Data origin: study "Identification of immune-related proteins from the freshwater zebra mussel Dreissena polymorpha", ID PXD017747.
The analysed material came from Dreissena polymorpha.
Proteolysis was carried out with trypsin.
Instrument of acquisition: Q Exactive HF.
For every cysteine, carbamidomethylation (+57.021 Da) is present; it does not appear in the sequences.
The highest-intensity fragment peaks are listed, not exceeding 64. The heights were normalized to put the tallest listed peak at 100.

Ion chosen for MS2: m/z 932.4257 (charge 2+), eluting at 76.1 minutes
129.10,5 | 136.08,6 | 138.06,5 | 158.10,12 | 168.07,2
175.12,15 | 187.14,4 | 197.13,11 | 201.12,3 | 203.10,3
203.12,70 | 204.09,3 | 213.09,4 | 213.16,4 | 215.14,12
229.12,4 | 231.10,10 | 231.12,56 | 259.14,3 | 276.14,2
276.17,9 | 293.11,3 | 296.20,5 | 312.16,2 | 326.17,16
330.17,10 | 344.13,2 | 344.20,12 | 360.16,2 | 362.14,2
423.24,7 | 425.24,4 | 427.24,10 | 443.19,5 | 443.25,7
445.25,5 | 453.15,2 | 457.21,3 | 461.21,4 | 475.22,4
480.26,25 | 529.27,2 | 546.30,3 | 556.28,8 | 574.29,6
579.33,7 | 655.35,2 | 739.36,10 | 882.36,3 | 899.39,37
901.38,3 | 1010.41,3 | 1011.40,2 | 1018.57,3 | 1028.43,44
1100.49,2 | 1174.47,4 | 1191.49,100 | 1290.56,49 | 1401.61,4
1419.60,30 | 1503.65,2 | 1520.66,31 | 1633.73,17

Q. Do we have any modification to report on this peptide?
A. Nope.

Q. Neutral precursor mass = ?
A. Using (m/z − 1.00728) × 2, the mass is 1862.837 Da.

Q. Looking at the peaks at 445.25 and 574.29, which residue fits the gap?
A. They sit 129.04 apart, and that matches glutamate (E) (residue mass 129.04).

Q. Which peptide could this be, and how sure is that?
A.
#1 MVLTEVYECCVGFTR, 99%

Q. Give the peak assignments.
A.
- 175.12: y1
- 276.17: y2
- 423.24: y3
- 480.26: y4
- 579.33: y5
- 739.36: y6
- 899.39: y7
- 1028.43: y8
- 1191.49: y9
- 1290.56: y10
- 1419.60: y11
- 1520.66: y12
- 1633.73: y13
- 231.12: b2
- 445.25: b4
- 574.29: b5
- 259.14: y2-NH3
- 882.36: y7-NH3
- 1010.41: y8-H2O
- 1011.40: y8-NH3
- 1174.47: y9-NH3
- 1401.61: y11-H2O
- 427.24: b4-H2O
- 556.28: b5-H2O
- 655.35: b6-H2O
- 203.12: a2
- 546.30: a5
- 187.14: int(LT-CO)
- 197.13: int(LT-H2O)
- 201.12: int(EV-CO)
- 203.10: int(TE-CO)
- 213.09: int(TE-H2O)
- 213.16: int(VL)
- 215.14: int(LT)
- 229.12: int(EV)
- 231.10: int(TE)
- 293.11: int(YE)
- 312.16: int(TEV-H2O)
- 330.17: int(TEV)
- 443.25: int(VLTE)
- 453.15: int(YEC)
- 136.08: imm Y